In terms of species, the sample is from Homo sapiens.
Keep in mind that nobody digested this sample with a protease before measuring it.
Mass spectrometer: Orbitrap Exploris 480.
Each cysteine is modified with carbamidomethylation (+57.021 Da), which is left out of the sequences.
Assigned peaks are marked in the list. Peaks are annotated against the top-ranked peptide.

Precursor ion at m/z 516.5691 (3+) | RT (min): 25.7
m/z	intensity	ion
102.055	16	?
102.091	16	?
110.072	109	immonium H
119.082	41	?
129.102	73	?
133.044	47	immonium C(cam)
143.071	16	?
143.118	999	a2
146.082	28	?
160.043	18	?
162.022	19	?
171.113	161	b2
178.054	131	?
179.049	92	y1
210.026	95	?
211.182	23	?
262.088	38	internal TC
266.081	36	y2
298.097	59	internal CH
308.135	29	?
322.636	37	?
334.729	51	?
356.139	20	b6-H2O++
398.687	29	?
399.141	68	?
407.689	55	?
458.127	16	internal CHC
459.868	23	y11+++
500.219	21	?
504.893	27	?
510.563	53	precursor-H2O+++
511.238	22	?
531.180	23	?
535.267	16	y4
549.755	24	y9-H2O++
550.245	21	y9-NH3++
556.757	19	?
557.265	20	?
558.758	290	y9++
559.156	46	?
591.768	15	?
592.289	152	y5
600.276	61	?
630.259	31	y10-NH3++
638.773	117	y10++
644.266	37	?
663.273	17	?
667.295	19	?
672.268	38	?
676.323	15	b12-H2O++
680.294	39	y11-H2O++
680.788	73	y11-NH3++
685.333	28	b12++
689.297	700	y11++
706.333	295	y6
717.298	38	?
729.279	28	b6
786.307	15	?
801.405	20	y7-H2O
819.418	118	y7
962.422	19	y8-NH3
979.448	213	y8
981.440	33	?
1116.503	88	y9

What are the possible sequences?
GITCHCINGRLSC
Confidence: high